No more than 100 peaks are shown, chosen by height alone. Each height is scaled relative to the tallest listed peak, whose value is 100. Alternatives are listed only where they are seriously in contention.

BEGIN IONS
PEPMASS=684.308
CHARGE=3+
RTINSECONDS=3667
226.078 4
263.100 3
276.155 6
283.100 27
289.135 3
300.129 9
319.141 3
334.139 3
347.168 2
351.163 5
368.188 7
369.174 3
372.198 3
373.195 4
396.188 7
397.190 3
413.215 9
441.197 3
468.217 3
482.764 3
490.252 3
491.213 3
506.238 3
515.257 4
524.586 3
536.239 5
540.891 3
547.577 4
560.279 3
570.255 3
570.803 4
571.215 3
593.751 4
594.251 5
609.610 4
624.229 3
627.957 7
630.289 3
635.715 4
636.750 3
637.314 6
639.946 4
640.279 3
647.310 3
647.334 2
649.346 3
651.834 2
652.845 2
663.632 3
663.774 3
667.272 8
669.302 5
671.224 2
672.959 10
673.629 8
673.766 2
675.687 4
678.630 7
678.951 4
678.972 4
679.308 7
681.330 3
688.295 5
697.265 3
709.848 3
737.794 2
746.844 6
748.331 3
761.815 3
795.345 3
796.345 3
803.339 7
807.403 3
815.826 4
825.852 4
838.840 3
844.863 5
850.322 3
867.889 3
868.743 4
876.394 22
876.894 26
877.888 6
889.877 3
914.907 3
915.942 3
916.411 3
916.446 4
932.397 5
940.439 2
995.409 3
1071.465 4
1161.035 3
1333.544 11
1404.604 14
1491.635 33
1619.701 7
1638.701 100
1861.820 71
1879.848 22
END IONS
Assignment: GNQIFSAFDHC(+57.02)HFDEVK 99%
Modifications: carbamidomethylation on C11
Backbone bonds with an ion: 11 of 16
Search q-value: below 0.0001
Protein: Uracil-DNA glycosylase (ung, A5FFT1)
Species: Flavobacterium johnsoniae
Neutral mass: 2049.902 Da
Peak labels: 263.100 is internal-FD | 283.100 is b3-NH3 | 300.129 is b3 | 334.139 is internal-AFD | 396.188 is b4-NH3 | 397.190 is b4-NH3 13C | 413.215 is b4 | 490.252 is y4 | 491.213 is internal-FDEV | 536.239 is y8²⁺ | 560.279 is b5 | 593.751 is y9²⁺ | 594.251 is y9²⁺ 13C | 630.289 is b6-NH3 | 637.314 is y5 | 647.310 is b6 | 678.630 is parent-NH3³⁺ | 737.794 is y12-NH3²⁺ | 838.840 is b14²⁺ | 867.889 is y14-NH3²⁺ | 876.394 is y14²⁺ | 876.894 is y14²⁺ 13C | 916.411 is y7-H2O | 940.439 is y15²⁺ | 1071.465 is y8 | 1333.544 is y10 | 1404.604 is y11 | 1491.635 is y12 | 1638.701 is y13 | 1861.820 is y15-H2O | 1879.848 is y15

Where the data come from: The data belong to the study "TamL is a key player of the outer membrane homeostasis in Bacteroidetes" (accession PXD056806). Species: Flavobacterium johnsoniae. Conditions of this sample: medium: CYE medium. The peptides result from digestion with trypsin. MS used: timsTOF Pro.